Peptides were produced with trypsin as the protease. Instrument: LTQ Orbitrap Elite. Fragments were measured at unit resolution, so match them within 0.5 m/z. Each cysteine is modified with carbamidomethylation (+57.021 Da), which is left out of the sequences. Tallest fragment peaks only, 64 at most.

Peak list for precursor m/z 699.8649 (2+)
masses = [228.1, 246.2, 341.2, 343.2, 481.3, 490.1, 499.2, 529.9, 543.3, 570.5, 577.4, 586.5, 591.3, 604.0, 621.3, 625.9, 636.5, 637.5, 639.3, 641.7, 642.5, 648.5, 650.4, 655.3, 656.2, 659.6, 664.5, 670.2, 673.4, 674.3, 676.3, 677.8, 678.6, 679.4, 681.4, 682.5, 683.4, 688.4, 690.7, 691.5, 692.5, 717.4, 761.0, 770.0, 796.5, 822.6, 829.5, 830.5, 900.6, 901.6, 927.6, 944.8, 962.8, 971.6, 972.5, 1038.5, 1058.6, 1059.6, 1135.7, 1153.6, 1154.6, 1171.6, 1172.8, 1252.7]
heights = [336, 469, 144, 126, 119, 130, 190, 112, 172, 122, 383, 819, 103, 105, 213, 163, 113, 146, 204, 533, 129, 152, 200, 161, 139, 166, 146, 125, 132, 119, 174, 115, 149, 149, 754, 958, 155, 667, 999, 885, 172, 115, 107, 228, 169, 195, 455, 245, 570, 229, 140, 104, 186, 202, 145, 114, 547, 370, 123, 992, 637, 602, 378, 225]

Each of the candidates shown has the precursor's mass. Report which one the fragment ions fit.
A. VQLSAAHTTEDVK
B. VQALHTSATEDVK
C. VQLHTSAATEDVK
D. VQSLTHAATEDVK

A, peptide VQLSAAHTTEDVK. Matches (b and y ions) = 20 for A, 11 for B, 14 for C and 12 for D.

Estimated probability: 99%
Ion assignments: 690.7 -> precursor-H2O^2 | 1153.6 -> b11 | 586.5 -> y11^2 | 1154.6 -> b11 isotope | 1171.6 -> y11 | 900.6 -> y8 | 1058.6 -> y10 | 246.2 -> y2 | 829.5 -> y7 | 577.4 -> b11^2 or y11-H2O^2 | 1172.8 -> y11 isotope | 1059.6 -> y10 isotope | 228.1 -> b2 | 830.5 -> y7 isotope | 901.6 -> y8 isotope | 1252.7 -> b12 | 971.6 -> y9 | 650.4 -> y12^2 | 679.4 -> a7 | 972.5 -> y9 isotope | 341.2 -> b3 | 343.2 -> y3-H2O | 1135.7 -> b11-H2O | 570.5 -> b6 | 481.3 -> b5-H2O | 1038.5 -> b10 | 529.9 -> y10^2 | 591.3 -> y5